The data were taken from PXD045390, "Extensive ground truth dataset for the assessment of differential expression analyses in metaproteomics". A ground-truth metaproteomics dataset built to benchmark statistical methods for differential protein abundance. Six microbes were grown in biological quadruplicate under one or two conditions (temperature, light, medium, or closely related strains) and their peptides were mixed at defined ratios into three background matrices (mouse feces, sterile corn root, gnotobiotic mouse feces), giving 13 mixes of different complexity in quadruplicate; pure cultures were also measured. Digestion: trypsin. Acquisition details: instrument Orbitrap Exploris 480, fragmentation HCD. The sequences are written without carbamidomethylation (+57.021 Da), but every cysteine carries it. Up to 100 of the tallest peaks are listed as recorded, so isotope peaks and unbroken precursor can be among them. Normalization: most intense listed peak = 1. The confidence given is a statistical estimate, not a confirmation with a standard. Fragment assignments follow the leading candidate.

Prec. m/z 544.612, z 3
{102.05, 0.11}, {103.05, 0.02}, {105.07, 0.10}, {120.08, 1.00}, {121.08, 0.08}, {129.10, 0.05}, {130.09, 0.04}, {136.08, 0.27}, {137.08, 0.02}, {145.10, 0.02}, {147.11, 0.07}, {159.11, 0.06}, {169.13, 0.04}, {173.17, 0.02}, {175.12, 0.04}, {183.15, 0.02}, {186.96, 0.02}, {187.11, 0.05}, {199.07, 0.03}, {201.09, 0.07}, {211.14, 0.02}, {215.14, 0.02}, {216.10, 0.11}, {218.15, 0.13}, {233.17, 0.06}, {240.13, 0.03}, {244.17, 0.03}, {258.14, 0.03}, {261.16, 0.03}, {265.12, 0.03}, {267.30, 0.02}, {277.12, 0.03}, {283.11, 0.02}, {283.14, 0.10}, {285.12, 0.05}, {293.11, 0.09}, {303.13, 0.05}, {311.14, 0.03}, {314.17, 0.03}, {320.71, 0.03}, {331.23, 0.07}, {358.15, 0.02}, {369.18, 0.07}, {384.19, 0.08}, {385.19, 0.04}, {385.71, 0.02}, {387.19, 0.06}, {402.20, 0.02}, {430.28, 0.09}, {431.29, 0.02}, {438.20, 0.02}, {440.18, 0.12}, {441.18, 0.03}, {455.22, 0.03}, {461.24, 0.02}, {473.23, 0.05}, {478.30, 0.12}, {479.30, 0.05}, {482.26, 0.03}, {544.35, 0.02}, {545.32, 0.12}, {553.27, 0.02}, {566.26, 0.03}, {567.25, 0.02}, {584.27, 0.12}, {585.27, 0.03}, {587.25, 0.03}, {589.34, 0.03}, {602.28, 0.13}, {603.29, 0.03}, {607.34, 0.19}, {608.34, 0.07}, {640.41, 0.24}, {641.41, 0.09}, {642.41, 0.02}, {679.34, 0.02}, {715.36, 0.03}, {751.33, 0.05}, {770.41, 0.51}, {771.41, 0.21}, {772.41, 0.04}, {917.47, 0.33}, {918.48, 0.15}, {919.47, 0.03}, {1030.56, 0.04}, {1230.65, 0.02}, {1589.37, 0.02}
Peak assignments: 102.05 [imm. E], 120.08 [imm. F], 121.08 [imm. F iso1], 129.10 [y1-H2O], 130.09 [y1-NH3], 136.08 [imm. Y], 137.08 [imm. Y iso1], 147.11 [y1], 159.11 [internal SV-CO], 187.11 [internal SV], 199.07 [b2-NH3], 201.09 [internal AE], 216.10 [b2], 218.15 [y2], 233.17 [internal IF-CO], 240.13 [internal SVA-H2O], 258.14 [internal SVA], 261.16 [internal IF], 265.12 [internal YE-CO], 277.12 [internal EF], 283.14 [internal FY-CO], 285.12 [b3-H2O], 293.11 [internal YE], 303.13 [b3], 311.14 [internal FY], 314.17 [internal AEI], 331.23 [y3], 384.19 [b4-H2O], 385.19 [b4-H2O iso1], 385.71 [y6^2], 387.19 [internal SVAE], 402.20 [b4], 440.18 [internal FYE], 441.18 [internal FYE iso1], 455.22 [b5-H2O], 461.24 [internal AEIF], 473.23 [b5], 478.30 [y4], 479.30 [y4 iso1], 553.27 [internal EIFY], 584.27 [b6-H2O], 585.27 [b6-H2O iso1], 587.25 [internal FYEF], 589.34 [y5-H2O], 602.28 [b6], 607.34 [y5], 608.34 [y5 iso1], 715.36 [b7], 770.41 [y6], 771.41 [y6 iso1], 917.47 [y7], 918.48 [y7 iso1], 1030.56 [y8], 1230.65 [y10]
Sequence: SQSVAEIFYEFIAK (prob. 0.99)
Molecular formula: C77H114N16O23
Share of listed intensity explained: 79%
From protein: ATP synthase subunit a (atpB, Q1MKT2)
Taxon: Rhizobium johnstonii
Measured neutral mass: 1630.814 Da
Residues whose order the peaks leave open: S1-Q2